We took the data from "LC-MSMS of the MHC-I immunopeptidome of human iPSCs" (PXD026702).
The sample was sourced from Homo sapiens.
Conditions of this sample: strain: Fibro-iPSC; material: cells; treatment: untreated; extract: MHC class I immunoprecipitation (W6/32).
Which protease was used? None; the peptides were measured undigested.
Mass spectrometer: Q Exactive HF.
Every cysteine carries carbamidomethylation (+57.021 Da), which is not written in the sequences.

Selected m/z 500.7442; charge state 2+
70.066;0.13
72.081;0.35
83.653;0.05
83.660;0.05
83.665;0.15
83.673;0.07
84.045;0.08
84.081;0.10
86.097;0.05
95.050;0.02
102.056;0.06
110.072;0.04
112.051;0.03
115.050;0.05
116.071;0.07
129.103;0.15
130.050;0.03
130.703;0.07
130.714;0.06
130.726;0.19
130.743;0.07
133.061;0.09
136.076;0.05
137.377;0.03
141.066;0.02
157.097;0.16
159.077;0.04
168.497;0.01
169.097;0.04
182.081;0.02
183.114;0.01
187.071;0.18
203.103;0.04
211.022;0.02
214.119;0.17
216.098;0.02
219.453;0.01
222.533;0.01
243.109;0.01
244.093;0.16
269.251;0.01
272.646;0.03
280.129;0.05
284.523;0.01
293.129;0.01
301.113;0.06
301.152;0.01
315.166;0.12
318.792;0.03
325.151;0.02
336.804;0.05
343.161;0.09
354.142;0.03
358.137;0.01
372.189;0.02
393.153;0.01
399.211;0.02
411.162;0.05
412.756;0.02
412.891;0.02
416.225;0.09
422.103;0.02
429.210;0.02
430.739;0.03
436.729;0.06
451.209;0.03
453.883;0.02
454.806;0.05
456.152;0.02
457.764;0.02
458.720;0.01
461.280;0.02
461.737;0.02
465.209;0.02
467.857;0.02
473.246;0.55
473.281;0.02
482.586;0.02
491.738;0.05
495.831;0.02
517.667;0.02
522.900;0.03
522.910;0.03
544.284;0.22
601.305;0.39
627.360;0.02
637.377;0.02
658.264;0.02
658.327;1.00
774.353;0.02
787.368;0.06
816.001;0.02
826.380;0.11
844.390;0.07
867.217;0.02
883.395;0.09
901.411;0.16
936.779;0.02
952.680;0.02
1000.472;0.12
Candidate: VGGEGGAGGRSP
How sure: firm
Mods: none; Elemental formula: C39H65N15O16; Calculated mass: 999.4734 Da; Mass error: +0.5 ppm; Matched intensity: 67%; Bond coverage: 10 of 11; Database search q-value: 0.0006; From protein: Ubiquinol-cytochrome-c reductase complex assembly factor 3 (UQCC3, Q6UW78); Residues: 82-93; Organism: Homo sapiens
Annotation:
y(1) +P 116.071
y(2) +S 203.103
y(4) +GR 416.225
y(5) +G 473.246
y(6) +A 544.284
y(6)++ 272.646
y(7) +G 601.305
y(8) +G 658.327
y(9) +E 787.368
y(10) +G 844.390
y(11) +G 901.411
y(11)++ 451.209
b(2) +VG 157.097
b(3) +G 214.119
b(4) +E 343.161
y(10)-H2O 826.380
y(11)-H2O 883.395
b(4)-H2O 325.151
a(2) 129.103
a(4) 315.166
precursor-H2O++ 491.738
GG internal 115.050
GE-CO internal 159.077
GE internal 187.071
GGAG internal 243.109
GGE internal 244.093
GGEG internal 301.113
P immonium 70.066
V immonium 72.081
E-H2O immonium 84.045
E immonium 102.056